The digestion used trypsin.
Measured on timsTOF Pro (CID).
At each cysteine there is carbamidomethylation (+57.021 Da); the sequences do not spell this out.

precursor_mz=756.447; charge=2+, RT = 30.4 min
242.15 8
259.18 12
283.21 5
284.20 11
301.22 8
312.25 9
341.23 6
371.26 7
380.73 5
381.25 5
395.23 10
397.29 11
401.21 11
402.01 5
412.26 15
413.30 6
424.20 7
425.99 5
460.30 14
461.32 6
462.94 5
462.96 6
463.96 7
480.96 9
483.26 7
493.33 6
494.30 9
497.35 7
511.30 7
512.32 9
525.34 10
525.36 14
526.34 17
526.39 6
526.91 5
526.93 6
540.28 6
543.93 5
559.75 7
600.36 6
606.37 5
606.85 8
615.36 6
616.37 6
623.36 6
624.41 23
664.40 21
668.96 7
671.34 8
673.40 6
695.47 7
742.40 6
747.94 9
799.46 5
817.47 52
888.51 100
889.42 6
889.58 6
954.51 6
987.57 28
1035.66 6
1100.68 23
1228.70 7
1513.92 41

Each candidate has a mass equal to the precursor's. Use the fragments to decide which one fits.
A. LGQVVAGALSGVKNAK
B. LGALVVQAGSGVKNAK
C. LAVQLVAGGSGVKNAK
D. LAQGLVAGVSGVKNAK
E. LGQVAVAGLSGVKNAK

Option C: LAVQLVAGGSGVKNAK. Matched fragment ions of the b and y series: 2 for A, 3 for B, 11 for C, 4 for D and 2 for E.

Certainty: very strong, 99%
Peak annotations: internal-QL = 242.15, b3+ = 284.20, y8++ = 380.73, b4-NH3+ = 395.23, b4+ = 412.26, y4+ = 460.30, y11++ = 494.30, a5+ = 497.35, b5+ = 525.34, y6+ = 616.37, b6+ = 624.41, y14++ = 664.40, b7+ = 695.47, parent-NH3++ = 747.94, y9-H2O+ = 799.46, y9+ = 817.47, y10+ = 888.51, y11+ = 987.57, y13+ = 1228.70